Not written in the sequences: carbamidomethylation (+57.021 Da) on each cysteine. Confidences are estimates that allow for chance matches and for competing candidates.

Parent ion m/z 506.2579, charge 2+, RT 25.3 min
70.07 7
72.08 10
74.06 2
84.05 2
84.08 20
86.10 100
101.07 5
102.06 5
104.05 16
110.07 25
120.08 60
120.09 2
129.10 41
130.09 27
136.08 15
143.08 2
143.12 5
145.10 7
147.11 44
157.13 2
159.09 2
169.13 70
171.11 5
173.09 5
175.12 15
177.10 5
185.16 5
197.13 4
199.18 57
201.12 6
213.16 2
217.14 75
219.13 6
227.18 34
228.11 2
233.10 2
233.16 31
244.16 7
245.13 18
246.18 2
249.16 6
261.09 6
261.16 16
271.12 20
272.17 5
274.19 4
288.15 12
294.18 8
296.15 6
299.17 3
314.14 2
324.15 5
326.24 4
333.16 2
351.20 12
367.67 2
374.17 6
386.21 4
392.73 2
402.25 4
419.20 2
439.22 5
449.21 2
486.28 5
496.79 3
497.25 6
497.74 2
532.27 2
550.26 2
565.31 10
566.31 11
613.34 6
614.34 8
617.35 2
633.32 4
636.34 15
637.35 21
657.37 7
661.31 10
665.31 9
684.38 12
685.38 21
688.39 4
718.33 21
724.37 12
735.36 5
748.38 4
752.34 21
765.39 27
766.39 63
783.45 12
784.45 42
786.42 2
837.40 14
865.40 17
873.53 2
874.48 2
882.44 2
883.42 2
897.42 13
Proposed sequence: MRPFEGFK
Estimated confidence: very strong, 98%
Calculated monoisotopic mass: 1010.5008 Da
Precursor mass error: +0.5 ppm
Share of listed intensity explained: 28%
Backbone bonds with an ion: 5 of 7
Residues the ladder does not order: M1-R2, P3-F4
Explained peaks: 70.07 = imm. P, 84.05 = imm. E-H2O, 84.08 = imm. K-NH3, 102.06 = imm. E, 104.05 = imm. M, 120.08 = imm. F, 129.10 = y_1-H2O, 130.09 = y_1-NH3, 147.11 = y_1, 271.12 = b_2-NH3, 288.15 = b_2, 294.18 = y_2, 351.20 = y_3, 374.17 = int. PFE, 497.25 = parent-H2O++, 497.74 = parent-NH3++, 532.27 = b_4, 633.32 = a_5, 661.31 = b_5, 718.33 = b_6, 724.37 = y_6, 837.40 = a_7, 865.40 = b_7

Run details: The sample analysed here came from Psylliodes chrysocephalus. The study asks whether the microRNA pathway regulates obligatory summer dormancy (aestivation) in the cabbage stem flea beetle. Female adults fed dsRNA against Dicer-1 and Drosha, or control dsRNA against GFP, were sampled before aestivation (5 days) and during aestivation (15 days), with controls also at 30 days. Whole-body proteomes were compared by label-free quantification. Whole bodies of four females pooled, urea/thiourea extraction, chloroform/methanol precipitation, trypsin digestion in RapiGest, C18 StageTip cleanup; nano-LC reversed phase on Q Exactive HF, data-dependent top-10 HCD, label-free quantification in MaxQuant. The sample: material: whole body, adult females (pool of 4). The peptides result from digestion with trypsin. The peptide ions were fragmented by HCD.